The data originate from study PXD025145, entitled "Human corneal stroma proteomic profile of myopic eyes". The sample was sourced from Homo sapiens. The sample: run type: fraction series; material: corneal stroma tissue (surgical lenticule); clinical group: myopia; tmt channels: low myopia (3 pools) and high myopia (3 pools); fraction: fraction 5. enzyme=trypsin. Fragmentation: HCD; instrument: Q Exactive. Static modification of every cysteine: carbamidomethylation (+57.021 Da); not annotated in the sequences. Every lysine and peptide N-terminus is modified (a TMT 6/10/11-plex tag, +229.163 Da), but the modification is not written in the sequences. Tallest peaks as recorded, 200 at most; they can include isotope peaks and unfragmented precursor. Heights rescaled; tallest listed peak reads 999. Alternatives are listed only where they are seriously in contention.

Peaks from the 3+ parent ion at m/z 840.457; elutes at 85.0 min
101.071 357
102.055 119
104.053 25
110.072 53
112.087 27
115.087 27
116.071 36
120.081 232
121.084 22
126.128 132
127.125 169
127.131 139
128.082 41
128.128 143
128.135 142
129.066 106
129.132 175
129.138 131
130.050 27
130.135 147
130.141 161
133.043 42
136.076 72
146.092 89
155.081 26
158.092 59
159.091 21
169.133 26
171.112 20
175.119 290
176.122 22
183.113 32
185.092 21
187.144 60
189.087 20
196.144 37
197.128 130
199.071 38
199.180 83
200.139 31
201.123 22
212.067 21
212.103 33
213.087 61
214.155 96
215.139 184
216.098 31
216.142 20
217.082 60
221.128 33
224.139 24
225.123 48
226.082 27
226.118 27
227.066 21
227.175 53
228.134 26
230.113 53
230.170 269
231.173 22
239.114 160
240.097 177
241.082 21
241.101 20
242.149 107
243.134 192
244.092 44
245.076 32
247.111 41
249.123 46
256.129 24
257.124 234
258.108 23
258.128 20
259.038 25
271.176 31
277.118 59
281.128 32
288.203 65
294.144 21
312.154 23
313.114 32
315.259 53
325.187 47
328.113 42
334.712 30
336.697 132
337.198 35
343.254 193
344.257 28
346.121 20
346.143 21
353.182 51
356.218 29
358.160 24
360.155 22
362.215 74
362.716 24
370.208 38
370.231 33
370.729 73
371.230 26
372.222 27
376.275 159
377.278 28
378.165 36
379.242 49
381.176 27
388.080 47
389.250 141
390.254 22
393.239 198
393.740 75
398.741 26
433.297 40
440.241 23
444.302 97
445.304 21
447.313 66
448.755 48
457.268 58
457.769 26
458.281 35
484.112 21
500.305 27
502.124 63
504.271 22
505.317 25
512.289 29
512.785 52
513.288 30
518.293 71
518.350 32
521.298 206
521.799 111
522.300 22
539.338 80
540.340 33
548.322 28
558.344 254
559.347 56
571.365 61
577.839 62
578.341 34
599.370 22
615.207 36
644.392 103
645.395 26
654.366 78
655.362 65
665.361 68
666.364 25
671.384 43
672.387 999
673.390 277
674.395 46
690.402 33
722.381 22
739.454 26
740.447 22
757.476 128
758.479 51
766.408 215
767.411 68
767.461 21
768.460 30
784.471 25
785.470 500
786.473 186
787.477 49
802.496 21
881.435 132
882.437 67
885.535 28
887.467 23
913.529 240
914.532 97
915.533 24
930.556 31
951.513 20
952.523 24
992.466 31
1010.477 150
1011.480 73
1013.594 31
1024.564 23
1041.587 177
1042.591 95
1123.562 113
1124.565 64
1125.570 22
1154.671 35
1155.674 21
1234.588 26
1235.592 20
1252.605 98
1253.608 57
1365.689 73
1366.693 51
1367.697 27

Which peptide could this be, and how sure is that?
ITNNIQQIIEIEDTFETLR (confidence 99%)

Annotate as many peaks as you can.
y1 at 175.119, y2 at 288.203, y3 at 389.250, y4 at 518.293, y5 at 665.361, y6 at 766.408, y7 at 881.435, y8 at 1010.477, y9 at 1123.562, y10 at 1252.605, y11 at 1365.689, b1 at 343.254, b2 at 444.302, b3 at 558.344, b4 at 672.387, b5 at 785.470, b6 at 913.529, b7 at 1041.587, b8 at 1154.671, y1-NH3 at 158.092, y2-NH3 at 271.176, y3-NH3 at 372.222, y8-H2O at 992.466, y10-H2O at 1234.588, b5-H2O at 767.461, b7-NH3 at 1024.564, a1 at 315.259, a4 at 644.392, a5 at 757.476, a6 at 885.535, a7 at 1013.594, internal TL-CO at 187.144, internal DT-CO at 189.087, internal TL-H2O at 197.128, internal DT-H2O at 199.071, internal II-CO at 199.180, internal NI-CO at 200.139, internal IQ-CO at 214.155, internal TL at 215.139, internal TN at 216.098, internal DT at 217.082, internal TF-CO at 221.128, internal IE-H2O at 225.123, internal ED-H2O at 227.066, internal II at 227.175, internal NI at 228.134, internal IQ at 242.149, internal IE at 243.134, internal ED at 245.076, internal TF at 249.123, internal QQ at 257.124, internal FE at 277.118, internal EDT-H2O at 328.113, internal EDT at 346.121, internal IIE at 356.218, internal IED at 358.160, internal TFE-H2O at 360.155, internal IQQ at 370.208, internal TFE at 378.165, immonium Q at 101.071, immonium E at 102.055, immonium R-NH3 at 112.087, immonium F at 120.081, intact tag at 230.170, reporter ion at 126.128, reporter ion at 127.125, reporter ion at 127.131, reporter ion at 128.128, reporter ion at 128.135, reporter ion at 129.132, reporter ion at 129.138, reporter ion at 130.135, reporter ion at 130.141, immonium F M+1 at 121.084, y1 M+1 at 176.122, internal TL M+1 at 216.142, intact tag M+1 at 231.173, internal QQ M+1 at 258.128, b1 M+1 at 344.257, y3 M+1 at 390.254, b2 M+1 at 445.304, b3 M+1 at 559.347, a4 M+1 at 645.395, y5 M+1 at 666.364, b4 M+1 at 673.390, b4 M+2 at 674.395, a5 M+1 at 758.479, y6 M+1 at 767.411, b5 M+1 at 786.473, b5 M+2 at 787.477, y7 M+1 at 882.437, b6 M+1 at 914.532, b6 M+2 at 915.533, y8 M+1 at 1011.480, b7 M+1 at 1042.591, y9 M+1 at 1124.565, y9 M+2 at 1125.570, b8 M+1 at 1155.674, y10-H2O M+1 at 1235.592, y10 M+1 at 1253.608, y11 M+1 at 1366.693, y11 M+2 at 1367.697

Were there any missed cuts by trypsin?
The peptide contains none.

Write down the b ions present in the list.
b1, b2, b3, b4, b5, b6, b7 and b8.